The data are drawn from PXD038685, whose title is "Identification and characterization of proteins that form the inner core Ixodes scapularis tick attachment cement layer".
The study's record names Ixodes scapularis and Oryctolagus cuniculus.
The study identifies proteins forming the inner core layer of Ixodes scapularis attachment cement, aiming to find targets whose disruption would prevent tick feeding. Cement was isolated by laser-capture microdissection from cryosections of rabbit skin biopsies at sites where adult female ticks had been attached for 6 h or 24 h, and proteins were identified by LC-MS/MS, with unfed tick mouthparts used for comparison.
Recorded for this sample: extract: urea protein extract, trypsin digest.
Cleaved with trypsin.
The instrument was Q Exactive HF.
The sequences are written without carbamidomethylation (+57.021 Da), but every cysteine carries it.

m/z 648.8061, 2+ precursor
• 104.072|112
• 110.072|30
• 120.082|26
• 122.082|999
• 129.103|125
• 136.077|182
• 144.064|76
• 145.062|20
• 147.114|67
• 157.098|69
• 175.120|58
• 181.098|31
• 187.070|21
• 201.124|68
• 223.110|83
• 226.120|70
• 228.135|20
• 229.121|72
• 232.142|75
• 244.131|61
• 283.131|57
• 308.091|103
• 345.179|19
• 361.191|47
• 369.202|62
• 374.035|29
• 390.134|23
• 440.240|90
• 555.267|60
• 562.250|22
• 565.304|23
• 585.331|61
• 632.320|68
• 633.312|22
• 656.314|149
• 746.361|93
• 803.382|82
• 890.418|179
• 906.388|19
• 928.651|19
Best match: VGSYSFTDAHGR
Match probability: 0.99
Calculated monoisotopic mass: 1295.5895 Da; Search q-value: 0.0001; Protein's organism: Ixodes scapularis; Neutral mass: 1295.598 Da
Ion assignments:
imm. H: 110.072
imm. F: 120.082
a2: 129.103
imm. Y: 136.077
b2: 157.098
y1: 175.120
b3-H2O: 226.120
y2: 232.142
b3: 244.131
y3: 369.202
y4: 440.240
y5: 555.267
y10-NH3(2+): 562.250
y6: 656.314
y7: 803.382
y8: 890.418